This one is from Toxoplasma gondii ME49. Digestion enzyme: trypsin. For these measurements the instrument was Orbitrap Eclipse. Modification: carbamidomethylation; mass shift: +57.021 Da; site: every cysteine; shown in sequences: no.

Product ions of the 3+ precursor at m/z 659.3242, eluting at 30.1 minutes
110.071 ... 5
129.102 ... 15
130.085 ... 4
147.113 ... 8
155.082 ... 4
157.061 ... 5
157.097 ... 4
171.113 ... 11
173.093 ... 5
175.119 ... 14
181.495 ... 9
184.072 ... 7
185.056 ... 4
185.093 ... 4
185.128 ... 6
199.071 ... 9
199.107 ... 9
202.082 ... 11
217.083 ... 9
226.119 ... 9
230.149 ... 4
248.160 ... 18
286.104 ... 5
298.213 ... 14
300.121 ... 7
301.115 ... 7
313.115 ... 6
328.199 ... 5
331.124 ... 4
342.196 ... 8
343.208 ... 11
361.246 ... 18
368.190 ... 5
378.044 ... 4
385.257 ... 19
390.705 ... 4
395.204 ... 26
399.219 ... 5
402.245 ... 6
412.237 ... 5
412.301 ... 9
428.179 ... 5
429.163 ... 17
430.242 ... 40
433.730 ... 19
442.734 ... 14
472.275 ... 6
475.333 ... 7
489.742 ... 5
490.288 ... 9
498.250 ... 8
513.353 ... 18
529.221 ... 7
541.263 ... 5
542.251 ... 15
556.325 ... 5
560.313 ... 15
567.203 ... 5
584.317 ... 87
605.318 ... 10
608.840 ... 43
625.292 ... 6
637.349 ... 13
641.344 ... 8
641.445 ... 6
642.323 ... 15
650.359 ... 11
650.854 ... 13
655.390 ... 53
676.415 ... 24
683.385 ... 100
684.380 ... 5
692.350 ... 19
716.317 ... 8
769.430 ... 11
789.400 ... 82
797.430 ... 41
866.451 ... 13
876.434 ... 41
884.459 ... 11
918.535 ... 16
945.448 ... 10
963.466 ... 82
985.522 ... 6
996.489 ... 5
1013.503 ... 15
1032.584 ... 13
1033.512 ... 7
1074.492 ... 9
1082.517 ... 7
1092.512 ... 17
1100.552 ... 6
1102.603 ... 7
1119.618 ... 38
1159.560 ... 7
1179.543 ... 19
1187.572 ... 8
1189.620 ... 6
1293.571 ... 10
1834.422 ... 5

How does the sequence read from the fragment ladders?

For the precursor at m/z 659.3242 in charge state 3+, the neutral mass is 1974.951 Da.

y series | from C-terminus | start H2O + H+ (19.018):
y1 147.113: +128.095 = K
y2 248.160: +101.047 = T
y3 361.246: +113.086 = L/I
y4 490.288: +129.042 = E
y5 605.318: +115.030 = D
y6 692.350: +87.032 = S
y7 789.400: +97.050 = P
y8 876.434: +87.034 = S
y9 963.466: +87.032 = S
y10 1092.512: +129.046 = E
y11 1179.543: +87.031 = S
From: last y ion; to: whole peptide (MH+); difference: 796.42 = a gap (residues unknown)

With a proton (1.007) as the starting point, the b ladder from the N-terminus reads:
b(n) 343.208: +342.201 = a gap (residues unknown)
b(n) 430.242: +87.034 = S
b(n) 584.317: +154.075 = maybe G + P; order not shown
b(n) 683.385: +99.068 = V
b(n) 797.430: +114.045 = N
b(n) 884.459: +87.029 = S
b(n) 1013.503: +129.044 = E
b(n) 1187.572: +174.069 = perhaps S + S

Combined: <gap 342.201>S<gap 154.075>VNSESSPSDELTK. These steps give only the mass of each gap. L = Leu or Ile.

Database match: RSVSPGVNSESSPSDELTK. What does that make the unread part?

RSV weighs 342.202, for the gap of 342.201.
PG weighs 154.074, for the gap of 154.075.
Total: 1974.949 Da calculated, 1974.951 Da from the precursor.

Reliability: secure, 99%
Assignments: y1 +K (147.11) | y2 +T (248.16) | y3 +L (361.25) | y4 +E (490.29) | y5 +D (605.32) | y6 +S (692.35) | y7 +P (789.40) | y7++ (395.20) | y8 +S (876.43) | y9 +S (963.47) | y10 +E (1092.51) | y11 +S (1179.54) | b3 +RSV (343.21) | b4 +S (430.24) | b6 +PG (584.32) | b7 +V (683.39) | b7++ (342.20) | b8 +N (797.43) | b8++ (399.22) | b9 +S (884.46) | b9++ (442.73) | b10 +E (1013.50) | b12 +SS (1187.57) | y1-H2O (129.10) | y1-NH3 (130.09) | y2-H2O (230.15) | y4-H2O (472.28) | y9-H2O (945.45) | y10-H2O (1074.49) | b8-NH3++ (390.71) | b9-H2O (866.45) | b9-H2O++ (433.73) | b10-H2O++ (498.25) | b11-H2O (1082.52) | a4 (402.25) | a6 (556.33) | a7 (655.39) | a8 (769.43) | int(PG) (155.08) | int(GV) (157.10) | int(NS-H2O) (184.07) | int(SP) (185.09) | int(SE-H2O) (199.07) | int(NS) (202.08) | int(SE) (217.08) | int(PSD) (300.12) | int(NSE-H2O) (313.12) | int(NSE) (331.12) | int(PSDE) (429.16) | int(PSDEL) (542.25)